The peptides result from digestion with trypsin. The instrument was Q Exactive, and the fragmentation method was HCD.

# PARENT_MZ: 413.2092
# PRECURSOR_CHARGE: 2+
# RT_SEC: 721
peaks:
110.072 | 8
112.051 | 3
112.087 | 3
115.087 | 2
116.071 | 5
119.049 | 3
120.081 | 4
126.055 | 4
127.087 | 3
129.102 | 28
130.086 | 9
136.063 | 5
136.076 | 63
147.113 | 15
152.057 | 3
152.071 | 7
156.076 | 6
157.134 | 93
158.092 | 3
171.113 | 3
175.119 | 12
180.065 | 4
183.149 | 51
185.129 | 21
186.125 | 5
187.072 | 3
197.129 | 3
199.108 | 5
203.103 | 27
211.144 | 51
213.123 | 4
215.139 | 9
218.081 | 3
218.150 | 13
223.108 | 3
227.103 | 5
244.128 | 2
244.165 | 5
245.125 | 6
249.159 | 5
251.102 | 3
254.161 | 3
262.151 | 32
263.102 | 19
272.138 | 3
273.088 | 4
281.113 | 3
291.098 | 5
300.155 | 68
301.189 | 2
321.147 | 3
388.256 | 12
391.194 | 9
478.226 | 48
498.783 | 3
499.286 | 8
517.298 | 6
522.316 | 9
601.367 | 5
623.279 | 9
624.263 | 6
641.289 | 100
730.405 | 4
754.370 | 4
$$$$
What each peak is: 641.289: y5; 157.134: a2; 136.076: immonium Y; 478.226: y4; 262.151: y2; 185.129: b2; 175.119: y1; 623.279: y5-18; 391.194: y3; 624.263: y5-17; 245.125: y2-17; 754.370: y6; 158.092: y1-17; 251.102: int YS; 223.108: int YS-28; 112.087: immonium R-17; 321.147: y5^2+
Shortlist:
1. ALYSESR (99%)
Mods: none
Elemental formula: C35H56N10O13
Calculated mass: 824.4028 Da
Error: +1.2 ppm
Share of listed intensity explained: 48%
Cleavages seen: 6 of 6
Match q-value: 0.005
Neutral mass: 824.404 Da